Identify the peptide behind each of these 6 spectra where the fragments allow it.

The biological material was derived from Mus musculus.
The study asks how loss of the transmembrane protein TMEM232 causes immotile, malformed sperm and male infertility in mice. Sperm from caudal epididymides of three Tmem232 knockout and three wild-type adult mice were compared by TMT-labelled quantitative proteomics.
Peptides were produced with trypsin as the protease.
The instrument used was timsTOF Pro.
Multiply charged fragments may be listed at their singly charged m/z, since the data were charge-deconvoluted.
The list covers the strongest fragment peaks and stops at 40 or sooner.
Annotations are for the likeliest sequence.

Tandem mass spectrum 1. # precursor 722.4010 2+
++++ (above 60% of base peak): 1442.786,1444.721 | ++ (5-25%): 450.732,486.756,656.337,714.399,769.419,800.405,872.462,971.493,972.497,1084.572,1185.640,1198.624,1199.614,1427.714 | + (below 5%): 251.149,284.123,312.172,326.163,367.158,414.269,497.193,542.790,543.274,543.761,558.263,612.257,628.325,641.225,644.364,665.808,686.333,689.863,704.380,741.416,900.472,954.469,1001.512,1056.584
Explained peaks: b6+ = 656.337; b7+ = 769.419; b8+ = 900.472; b8++ = 450.732; b9+ = 971.493; b10+ = 1084.572; b10++ = 542.790; b11+ = 1198.624; b9-NH3+ = 954.469; a8+ = 872.462; a10+ = 1056.584
Assignment: SRPVESIMALNVK
Est. probability: 0.99
Other contenders: nothing close
Elemental formula: C62H110N18O19S
Theoretical neutral mass: 1442.7915 Da
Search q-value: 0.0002
From protein: Cilia-and flagella-associated protein 96 (Cfap96, Q3U1D9)
Species: Mus musculus
Measured neutral mass: 1442.787 Da

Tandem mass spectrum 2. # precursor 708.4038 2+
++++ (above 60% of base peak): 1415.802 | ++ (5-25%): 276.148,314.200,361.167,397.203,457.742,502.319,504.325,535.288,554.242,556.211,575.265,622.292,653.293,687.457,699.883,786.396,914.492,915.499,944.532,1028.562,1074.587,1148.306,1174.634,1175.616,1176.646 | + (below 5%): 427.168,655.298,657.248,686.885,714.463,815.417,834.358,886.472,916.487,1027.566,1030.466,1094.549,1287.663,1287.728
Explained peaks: y4+ = 502.319; y6+ = 714.463; y8+ = 944.532; y10+ = 1174.634; y11+ = 1287.728; b7+ = 815.417; b8+ = 914.492; b8++ = 457.742; b9+ = 1027.566; precursor-NH3++ = 699.883; precursor+ = 1415.802; b8+ isotope = 915.499
Assignment: KLTEDDLVLLEK
Est. probability: 0.99
Other contenders: nothing close
Elemental formula: C63H110N14O22
Theoretical neutral mass: 1414.7919 Da
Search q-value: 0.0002
From protein: Phospholipase A-2-activating protein (Plaa, P27612)
Species: Mus musculus
Measured neutral mass: 1414.793 Da

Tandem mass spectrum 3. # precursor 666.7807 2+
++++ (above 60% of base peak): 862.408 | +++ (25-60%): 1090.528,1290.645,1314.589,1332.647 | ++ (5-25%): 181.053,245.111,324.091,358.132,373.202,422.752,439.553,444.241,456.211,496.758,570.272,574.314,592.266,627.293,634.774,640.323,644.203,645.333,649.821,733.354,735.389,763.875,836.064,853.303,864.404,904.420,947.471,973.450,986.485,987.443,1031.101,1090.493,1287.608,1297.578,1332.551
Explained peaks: precursor+ = 1332.551
Assignment: KTGM[+15.9949]MDTDDFR
Est. probability: 0.30
Other contenders: KTGMM[+15.9949]DTDDFR (0.25)
Measured neutral mass: 1331.547 Da

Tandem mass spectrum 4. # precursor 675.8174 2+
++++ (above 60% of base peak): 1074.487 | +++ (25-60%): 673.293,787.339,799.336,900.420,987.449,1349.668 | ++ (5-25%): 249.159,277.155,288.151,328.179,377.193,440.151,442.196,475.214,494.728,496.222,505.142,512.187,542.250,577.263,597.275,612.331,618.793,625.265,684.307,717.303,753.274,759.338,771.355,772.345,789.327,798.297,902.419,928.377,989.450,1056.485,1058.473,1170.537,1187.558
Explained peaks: y4+ = 542.250; y5+ = 673.293; y6+ = 787.339; y7+ = 900.420; y8+ = 987.449; y9+ = 1074.487; y10+ = 1187.558; b2+ = 277.155; y7-NH3++ = 442.196; y9-H2O+ = 1056.485; y10-NH3+ = 1170.537; b9-NH3+ = 1058.473; a2+ = 249.159; int LSS = 288.151; int NMEH = 512.187
Assignment: YLSSLNMEHEK
Est. probability: 0.99
Other contenders: nothing close
Elemental formula: C58H91N15O20S
Theoretical neutral mass: 1349.6286 Da
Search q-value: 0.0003
From protein: Fibrous sheath-interacting protein 2 (Fsip2, A2ARZ3)
Species: Mus musculus
Measured neutral mass: 1349.620 Da

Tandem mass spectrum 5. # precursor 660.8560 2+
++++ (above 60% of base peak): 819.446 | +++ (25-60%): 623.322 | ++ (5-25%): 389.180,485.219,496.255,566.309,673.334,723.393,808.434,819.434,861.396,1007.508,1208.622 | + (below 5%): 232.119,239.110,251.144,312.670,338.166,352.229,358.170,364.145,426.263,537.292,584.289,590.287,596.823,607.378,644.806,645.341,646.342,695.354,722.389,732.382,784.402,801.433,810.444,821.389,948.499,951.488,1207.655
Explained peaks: y5+ = 566.309; y6+ = 623.322; y7+ = 722.389; y8+ = 819.446; y10+ = 1007.508; b10-H2O+ = 948.499
Assignment: ISLGMPVGPNAHK
Est. probability: 0.90
Other contenders: nothing close
Elemental formula: C58H97N17O16S
Theoretical neutral mass: 1319.7020 Da
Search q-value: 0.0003
From protein: Splicing factor 3B subunit 2 (Sf3b2, Q3UJB0)
Species: Mus musculus
Measured neutral mass: 1319.697 Da

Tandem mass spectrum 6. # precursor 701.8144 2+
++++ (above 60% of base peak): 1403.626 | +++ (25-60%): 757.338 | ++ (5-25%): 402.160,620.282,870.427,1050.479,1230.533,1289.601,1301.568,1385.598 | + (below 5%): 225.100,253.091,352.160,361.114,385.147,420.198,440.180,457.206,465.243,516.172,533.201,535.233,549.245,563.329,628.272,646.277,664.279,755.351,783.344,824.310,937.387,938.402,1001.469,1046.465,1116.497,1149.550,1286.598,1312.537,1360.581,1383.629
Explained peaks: y3+ = 420.198; y4+ = 549.245; y5+ = 620.282; y6+ = 757.338; y7+ = 870.427; y8+ = 1001.469; y9+ = 1116.497; y10+ = 1230.533; y11+ = 1301.568; b4+ = 402.160; b5+ = 533.201; b6+ = 646.277; b7+ = 783.344; b5-NH3+ = 516.172; b6-H2O+ = 628.272; a7+ = 755.351; int NDM = 361.114
Assignment: TANDMIHAENMR
Est. probability: 0.99
Other contenders: nothing close
Elemental formula: C55H91N19O20S2
Theoretical neutral mass: 1401.6129 Da
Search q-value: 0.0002
From protein: Moesin (Msn, P26041)
Species: Mus musculus
Measured neutral mass: 1401.614 Da